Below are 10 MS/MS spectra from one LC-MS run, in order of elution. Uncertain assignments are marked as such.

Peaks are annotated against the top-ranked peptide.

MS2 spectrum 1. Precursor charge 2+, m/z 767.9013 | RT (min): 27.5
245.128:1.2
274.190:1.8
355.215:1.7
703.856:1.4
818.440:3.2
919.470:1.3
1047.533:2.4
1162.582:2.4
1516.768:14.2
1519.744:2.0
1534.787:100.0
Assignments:
274.19: y2 +VR
818.44: y7
1162.58: y10 +NET
703.86: y12++ +PF
355.22: b3-H2O
Proposed peptides:
#1 KPFNETEVTQSVR (prob. 0.90)
Explained intensity: 8%
Observed mass: 1533.788 Da
Order not fixed by the main ion series: P2-F3, N4-T6, E7-S11, V12-R13

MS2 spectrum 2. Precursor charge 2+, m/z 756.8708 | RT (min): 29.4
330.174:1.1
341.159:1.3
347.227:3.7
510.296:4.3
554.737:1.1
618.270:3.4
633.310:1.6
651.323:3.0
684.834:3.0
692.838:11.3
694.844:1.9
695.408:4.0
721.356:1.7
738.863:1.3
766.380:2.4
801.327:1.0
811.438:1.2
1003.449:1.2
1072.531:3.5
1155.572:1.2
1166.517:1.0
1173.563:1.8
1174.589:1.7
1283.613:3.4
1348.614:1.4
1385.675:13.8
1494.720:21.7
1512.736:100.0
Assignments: no ion series assigned
Proposed peptides: none found
Observed mass: 1511.727 Da

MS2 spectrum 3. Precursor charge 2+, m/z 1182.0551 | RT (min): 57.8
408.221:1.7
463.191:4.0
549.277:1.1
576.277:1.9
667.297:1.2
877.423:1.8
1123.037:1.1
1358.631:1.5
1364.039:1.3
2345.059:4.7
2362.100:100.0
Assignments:
408.22: y3 +NFK
1358.63: y13
463.19: b4
576.28: b5 +I
2362.10: p
Proposed peptides:
#1 NANYISGGVQYGANLSSGSNNFK via the M+1 peak (prob. 0.55)
Observed mass: 2362.096 Da (M+1 peak)

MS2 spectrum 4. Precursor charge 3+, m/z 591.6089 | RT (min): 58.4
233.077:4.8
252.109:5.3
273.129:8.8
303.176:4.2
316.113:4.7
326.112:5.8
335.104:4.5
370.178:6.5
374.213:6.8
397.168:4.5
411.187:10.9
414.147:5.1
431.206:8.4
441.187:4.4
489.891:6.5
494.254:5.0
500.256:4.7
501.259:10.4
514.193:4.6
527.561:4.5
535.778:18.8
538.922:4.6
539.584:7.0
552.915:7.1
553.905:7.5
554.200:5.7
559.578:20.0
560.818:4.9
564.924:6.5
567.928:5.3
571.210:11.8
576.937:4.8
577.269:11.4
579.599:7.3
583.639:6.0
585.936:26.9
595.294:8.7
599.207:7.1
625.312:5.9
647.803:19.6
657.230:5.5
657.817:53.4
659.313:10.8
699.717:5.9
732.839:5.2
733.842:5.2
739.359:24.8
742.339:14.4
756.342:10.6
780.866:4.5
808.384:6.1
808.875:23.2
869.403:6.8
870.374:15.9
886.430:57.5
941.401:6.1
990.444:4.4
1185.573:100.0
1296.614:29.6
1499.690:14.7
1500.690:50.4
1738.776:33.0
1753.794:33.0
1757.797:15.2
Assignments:
303.18: y2 +QR
374.21: y3 +A
625.31: y5 +NH
739.36: y6 +N
370.18: y6++
886.43: y7 +F
500.26: y8++ +I
535.78: y9++ +A
1185.57: y10 +D
657.82: y11++ +Q(+0.98)
1500.69: y12 +W
869.40: y7-NH3
1296.61: y11-H2O
742.34: y12-NH3++
441.19: b4-H2O
571.21: b5-NH3
585.94: p-NH3+++
252.11: internal NH
316.11: internal Q(+0.98)DA
Proposed peptides:
#1 GTNWQ(+0.98)DAIFNNHAQR (prob. 0.80)
#2 GTN(+0.98)WQDAIFNNHAQR (prob. 0.15)
Same sequence; the site is what is uncertain.
Species: Flavobacterium johnsoniae
Observed mass: 1771.805 Da

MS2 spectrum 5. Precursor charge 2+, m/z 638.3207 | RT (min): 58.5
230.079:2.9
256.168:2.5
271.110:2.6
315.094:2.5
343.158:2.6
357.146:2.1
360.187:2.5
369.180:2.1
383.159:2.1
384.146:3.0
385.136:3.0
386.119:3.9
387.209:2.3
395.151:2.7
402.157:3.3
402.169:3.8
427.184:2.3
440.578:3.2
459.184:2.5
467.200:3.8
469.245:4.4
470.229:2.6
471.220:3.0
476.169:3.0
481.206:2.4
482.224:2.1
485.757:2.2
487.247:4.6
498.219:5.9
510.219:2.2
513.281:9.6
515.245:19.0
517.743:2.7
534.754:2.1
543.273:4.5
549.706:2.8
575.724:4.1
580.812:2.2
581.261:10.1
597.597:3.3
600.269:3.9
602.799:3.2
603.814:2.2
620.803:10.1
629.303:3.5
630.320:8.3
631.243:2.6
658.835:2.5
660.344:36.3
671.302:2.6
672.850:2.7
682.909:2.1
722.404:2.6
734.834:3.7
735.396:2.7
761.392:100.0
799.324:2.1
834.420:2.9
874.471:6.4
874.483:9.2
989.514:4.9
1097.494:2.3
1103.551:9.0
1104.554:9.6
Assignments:
513.28: y5
660.34: y6 +F
761.39: y7 +T
874.48: y8 +L
1103.55: y10 +DN
602.80: y11++ +T
402.16: b4
515.25: b5 +L
485.76: y9-H2O++
543.27: y10-H2O++
384.15: b4-H2O
385.14: b4-NH3
498.22: b5-NH3
487.25: a5
629.30: p-H2O++
343.16: internal DNL
1104.55: y10 iso1
Proposed peptides:
#1 ATDNLTFN(-17.03)AGLR (prob. 0.70)
Observed mass: 1274.627 Da

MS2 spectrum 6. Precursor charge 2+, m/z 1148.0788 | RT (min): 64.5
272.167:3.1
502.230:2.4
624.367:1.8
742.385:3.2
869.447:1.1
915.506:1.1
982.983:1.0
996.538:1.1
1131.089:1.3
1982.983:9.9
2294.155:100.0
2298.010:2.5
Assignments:
742.39: y6
1982.98: y20
624.37: b7
996.54: b11
982.98: y20-H2O++
Proposed peptides:
#1 AGIAPLTTDGVN(+0.98)ASAGGVQINDPR (prob. 0.35)
#2 AGIAPLTTDGVNASAGGVQIN(+0.98)DPR (prob. 0.15)
Same sequence; the site is what is uncertain.
Observed mass: 2294.143 Da

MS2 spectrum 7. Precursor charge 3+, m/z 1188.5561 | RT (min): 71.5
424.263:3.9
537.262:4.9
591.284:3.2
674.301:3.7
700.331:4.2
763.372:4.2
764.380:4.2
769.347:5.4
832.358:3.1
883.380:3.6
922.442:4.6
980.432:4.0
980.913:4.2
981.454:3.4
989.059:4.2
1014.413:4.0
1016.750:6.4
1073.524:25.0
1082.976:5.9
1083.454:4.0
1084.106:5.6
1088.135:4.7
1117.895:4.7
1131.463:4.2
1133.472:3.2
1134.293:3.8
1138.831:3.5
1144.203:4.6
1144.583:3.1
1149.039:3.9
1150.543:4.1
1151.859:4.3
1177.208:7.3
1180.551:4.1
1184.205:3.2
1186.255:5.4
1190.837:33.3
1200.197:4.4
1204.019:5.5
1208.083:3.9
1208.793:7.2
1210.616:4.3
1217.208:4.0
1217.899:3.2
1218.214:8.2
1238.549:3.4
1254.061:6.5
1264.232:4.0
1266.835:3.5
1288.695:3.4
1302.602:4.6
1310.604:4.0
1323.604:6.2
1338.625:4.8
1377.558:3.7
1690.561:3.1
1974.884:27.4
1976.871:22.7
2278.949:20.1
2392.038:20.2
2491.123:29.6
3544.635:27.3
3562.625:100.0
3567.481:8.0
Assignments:
591.28: y6
763.37: y8 +TA
883.38: y18++
2278.95: y23
2392.04: y24 +I
2491.12: y25 +V
1302.60: y26++ +I
700.33: b7
1073.52: b10 +M(+15.99)LI
1133.47: y12-NH3
674.30: y14-H2O++
1131.46: y23-NH3++
Proposed peptides:
#1 AIGQSNEM(+15.99)LIVIDGMPINN(+0.98)GNNTNDGTTAQSSGGR (prob. 0.25)
Observed mass: 3562.646 Da

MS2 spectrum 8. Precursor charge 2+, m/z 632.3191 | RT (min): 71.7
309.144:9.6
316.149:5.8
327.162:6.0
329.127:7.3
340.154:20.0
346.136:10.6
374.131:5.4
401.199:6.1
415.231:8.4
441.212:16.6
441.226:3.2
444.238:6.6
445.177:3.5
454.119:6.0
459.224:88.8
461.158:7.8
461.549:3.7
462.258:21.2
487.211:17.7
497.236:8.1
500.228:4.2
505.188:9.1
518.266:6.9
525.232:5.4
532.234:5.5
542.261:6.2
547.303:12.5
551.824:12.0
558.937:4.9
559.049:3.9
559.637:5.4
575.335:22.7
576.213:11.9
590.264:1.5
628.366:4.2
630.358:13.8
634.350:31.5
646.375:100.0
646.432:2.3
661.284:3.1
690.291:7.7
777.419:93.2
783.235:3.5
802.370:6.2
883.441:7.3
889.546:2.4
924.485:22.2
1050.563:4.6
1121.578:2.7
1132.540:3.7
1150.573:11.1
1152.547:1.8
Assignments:
462.26: y4
575.34: y5 +L
646.38: y6 +A
777.42: y7 +M
924.49: y8 +F
340.15: b3 +IN(-17.03)E
487.21: b4 +F
802.37: b7 +MAL
444.24: y4-H2O
628.37: y6-H2O
518.27: y9-H2O++
1132.54: y10-H2O
883.44: b8-H2O
459.22: a4
316.15: internal VES
374.13: internal N(-17.03)EF
Proposed peptides:
#1 IN(-17.03)EFMALVESK (prob. 0.70)
Observed mass: 1262.624 Da

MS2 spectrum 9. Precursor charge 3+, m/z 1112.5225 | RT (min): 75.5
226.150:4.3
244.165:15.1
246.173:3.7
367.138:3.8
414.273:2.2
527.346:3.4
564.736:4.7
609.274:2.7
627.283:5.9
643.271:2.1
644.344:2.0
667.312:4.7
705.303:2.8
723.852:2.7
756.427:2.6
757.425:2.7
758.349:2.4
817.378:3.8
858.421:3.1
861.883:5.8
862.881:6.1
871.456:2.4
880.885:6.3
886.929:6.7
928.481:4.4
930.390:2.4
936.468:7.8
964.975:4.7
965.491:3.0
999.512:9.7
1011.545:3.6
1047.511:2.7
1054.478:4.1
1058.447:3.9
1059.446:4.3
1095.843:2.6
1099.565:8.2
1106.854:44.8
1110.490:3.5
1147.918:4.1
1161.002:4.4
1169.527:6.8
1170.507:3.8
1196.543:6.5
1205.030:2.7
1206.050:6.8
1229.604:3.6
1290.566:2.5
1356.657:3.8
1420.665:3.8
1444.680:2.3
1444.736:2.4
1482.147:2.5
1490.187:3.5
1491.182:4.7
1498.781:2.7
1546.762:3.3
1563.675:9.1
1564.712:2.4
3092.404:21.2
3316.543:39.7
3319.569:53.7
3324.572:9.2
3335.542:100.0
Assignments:
244.17: y2 +PK
414.27: y4 +GI
527.35: y5 +L
756.43: y7 +ND
871.46: y8 +N(+0.98)
928.48: y9 +G
999.51: y10 +A
1229.60: y12 +ET
1444.68: y14 +TN
858.42: y17++ +TGL
886.93: y18++ +G
936.47: y19++ +V
964.98: y20++ +G
367.14: b4
627.28: b6 +IF
930.39: b9 +STD
1058.45: b10 +Q
1563.68: b14
1290.57: b25++
3092.40: b30
609.27: b6-H2O
880.89: b17-H2O++
1106.85: p-NH3+++
3335.54: p
1059.45: b10 iso1
Proposed peptides:
#1 HGGDIFSTDQWYGVGTGLTNETAGN(+0.98)NDLGIPK (prob. 0.95)
Explained intensity: 53%
Species: Flavobacterium johnsoniae
Observed mass: 3334.546 Da
Order not fixed by the main ion series: H1-D4, I5-F6, S7-D9, W11-Y12, T16-L18, T19-N20, E21-T22, N26-D27, G29-I30, P31-K32

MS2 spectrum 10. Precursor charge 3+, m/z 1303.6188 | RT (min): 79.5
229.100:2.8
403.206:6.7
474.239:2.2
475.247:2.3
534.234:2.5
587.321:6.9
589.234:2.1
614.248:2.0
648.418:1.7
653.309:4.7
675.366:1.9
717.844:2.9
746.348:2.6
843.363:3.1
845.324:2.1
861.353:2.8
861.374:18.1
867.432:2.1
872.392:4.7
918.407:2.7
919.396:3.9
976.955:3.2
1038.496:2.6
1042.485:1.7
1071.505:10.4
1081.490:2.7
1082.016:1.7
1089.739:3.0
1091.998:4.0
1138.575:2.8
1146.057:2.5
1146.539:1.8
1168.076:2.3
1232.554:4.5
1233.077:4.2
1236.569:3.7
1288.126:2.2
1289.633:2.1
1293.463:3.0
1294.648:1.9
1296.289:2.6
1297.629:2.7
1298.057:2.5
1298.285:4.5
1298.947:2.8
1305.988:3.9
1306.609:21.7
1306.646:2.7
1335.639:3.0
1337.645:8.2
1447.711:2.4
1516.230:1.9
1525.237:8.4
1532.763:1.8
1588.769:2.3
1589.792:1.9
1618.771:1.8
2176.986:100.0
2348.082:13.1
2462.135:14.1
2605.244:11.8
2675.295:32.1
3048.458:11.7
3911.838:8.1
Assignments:
403.21: y4
474.24: y5 +A
587.32: y6 +L
1306.61: y13
717.84: y14++ +Q
746.35: y15++ +G
1146.06: y23++
2348.08: y24 +G
2675.30: y27 +VID
3048.46: y30 +PLY
1588.77: y31++ +Q
861.37: b9
1071.51: b11 +PL
1618.77: b16
1516.23: y30-NH3++
843.36: b9-H2O
1297.63: p-H2O+++
Proposed peptides:
#1 GNSSVSNSQPLYVIDGIPMLNSGSGQPN(+0.98)DTFGSLAGGNR (prob. 0.55)
#2 GNSSVSNSQPLYVIDGIPMLNSGSGQPNDTFGSLAGGNR via the M+1 peak (prob. 0.15)
Either deamidation, or the instrument picked a heavier isotope.
Observed mass: 3907.835 Da

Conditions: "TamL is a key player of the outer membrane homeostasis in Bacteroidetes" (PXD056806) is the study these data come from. This sample is of Flavobacterium johnsoniae origin. Digestion: trypsin. Measurements were performed with timsTOF Pro as the instrument.